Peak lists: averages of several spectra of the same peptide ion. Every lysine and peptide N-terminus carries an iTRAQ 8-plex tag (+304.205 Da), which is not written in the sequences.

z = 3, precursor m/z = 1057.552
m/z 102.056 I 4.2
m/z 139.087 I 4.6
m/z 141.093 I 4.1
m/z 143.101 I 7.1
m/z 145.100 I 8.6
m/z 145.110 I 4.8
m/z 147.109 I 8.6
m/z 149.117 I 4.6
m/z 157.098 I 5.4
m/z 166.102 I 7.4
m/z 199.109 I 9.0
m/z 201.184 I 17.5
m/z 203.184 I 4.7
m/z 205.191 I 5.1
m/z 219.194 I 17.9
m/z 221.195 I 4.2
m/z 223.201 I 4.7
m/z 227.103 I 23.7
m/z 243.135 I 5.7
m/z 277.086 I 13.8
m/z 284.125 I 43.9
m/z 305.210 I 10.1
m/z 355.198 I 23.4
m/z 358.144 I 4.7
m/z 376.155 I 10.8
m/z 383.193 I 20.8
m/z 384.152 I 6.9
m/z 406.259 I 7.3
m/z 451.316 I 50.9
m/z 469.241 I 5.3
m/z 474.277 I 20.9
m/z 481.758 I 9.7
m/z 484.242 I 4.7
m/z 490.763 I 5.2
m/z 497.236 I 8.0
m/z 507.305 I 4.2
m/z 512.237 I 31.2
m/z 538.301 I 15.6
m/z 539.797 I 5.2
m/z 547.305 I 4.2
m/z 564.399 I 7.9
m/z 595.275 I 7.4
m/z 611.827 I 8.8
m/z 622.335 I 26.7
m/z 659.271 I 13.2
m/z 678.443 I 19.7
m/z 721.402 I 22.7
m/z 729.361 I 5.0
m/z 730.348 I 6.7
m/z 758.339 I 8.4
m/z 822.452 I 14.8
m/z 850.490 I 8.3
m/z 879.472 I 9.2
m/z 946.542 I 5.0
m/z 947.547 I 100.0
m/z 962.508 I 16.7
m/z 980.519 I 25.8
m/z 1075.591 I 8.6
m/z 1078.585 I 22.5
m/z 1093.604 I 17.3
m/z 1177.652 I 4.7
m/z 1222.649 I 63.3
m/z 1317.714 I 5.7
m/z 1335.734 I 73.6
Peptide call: TTDVTGTIELPEGVEM[Oxidation]VMPGDNIK (confidence 0.99)
Modifications: oxidation on M16 | Chemical formula: C122[13C]14H228N32[15N]2O47S2 | Calculated monoisotopic mass: 3169.6348 Da | Matched intensity: 78% | Residues whose order the peaks leave open: P11-M16, G20-D21
Assigned peaks:
m/z 102.056: immonium E
m/z 157.098: internal GV
m/z 199.109: internal PE-CO
m/z 227.103: internal PE
m/z 243.135: internal IE
m/z 277.086: internal EM[Oxidation]
m/z 284.125: internal PEG
m/z 305.210: intact tag
m/z 358.144: internal VEM[Oxidation]-H2O
m/z 376.155: internal VEM[Oxidation]
m/z 383.193: internal PEGV
m/z 384.152: internal PGDN
m/z 406.259: b1
m/z 451.316: y1
m/z 474.277: y6++
m/z 497.236: internal PGDNI
m/z 507.305: b2
m/z 512.237: internal PEGVE
m/z 539.797: y7++
m/z 564.399: y2
m/z 622.335: b3
m/z 659.271: internal PEGVEM[Oxidation]
m/z 678.443: y3
m/z 721.402: b4
m/z 822.452: b5
m/z 850.490: y5
m/z 879.472: b6
m/z 947.547: y6
m/z 962.508: b7-H2O
m/z 980.519: b7
m/z 1075.591: b8-H2O
m/z 1078.585: y7
m/z 1093.604: b8
m/z 1177.652: y8
m/z 1222.649: b9
m/z 1317.714: b10-H2O
m/z 1335.734: b10

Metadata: This sample is of Escherichia coli origin. The spectra were recorded with HCD fragmentation.